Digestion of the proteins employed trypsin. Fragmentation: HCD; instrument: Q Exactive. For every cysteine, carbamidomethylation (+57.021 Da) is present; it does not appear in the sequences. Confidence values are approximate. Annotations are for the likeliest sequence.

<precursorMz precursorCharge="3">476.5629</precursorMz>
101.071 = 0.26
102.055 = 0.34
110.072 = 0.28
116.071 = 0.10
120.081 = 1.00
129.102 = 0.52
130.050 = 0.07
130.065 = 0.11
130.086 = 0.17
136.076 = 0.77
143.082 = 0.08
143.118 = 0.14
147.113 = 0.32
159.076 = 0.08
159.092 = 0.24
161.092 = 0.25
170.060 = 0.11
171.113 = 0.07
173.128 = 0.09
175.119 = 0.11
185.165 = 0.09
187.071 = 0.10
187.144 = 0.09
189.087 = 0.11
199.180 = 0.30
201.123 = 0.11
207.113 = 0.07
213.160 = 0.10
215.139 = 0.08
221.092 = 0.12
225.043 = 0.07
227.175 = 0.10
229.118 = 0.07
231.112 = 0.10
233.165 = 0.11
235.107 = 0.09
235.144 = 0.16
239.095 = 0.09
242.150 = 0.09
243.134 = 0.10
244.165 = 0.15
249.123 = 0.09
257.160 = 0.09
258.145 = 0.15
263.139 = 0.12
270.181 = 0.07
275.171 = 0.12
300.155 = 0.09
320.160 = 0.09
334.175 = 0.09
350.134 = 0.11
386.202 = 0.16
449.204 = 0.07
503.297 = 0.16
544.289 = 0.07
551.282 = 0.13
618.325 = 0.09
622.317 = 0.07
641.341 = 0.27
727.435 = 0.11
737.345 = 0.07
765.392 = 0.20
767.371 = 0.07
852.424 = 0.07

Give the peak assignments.
147.113 y1+; 275.171 y2+; 551.282 y4+; 622.317 y5+; 737.345 y6+; 263.139 b2+; 320.160 b3+; 449.204 b4+; 129.102 y1-H2O+; 130.086 y1-NH3+; 257.160 y2-H2O+; 258.145 y2-NH3+; 386.202 y3-H2O+; 235.144 a2+; 300.155 GEL internal; 350.134 YGE internal; 101.071 imm(Q); 102.055 imm(E); 120.081 imm(F); 136.076 imm(Y)

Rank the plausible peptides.
VYGELEDAFEQK
Probability: 99%

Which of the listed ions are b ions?
b2, b3 and b4.

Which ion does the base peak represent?
m/z 120.081 is identified as imm(F), representing the immonium ion of phenylalanine.

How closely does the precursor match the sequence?
Expected m/z 476.5612; deviation +3.7 ppm.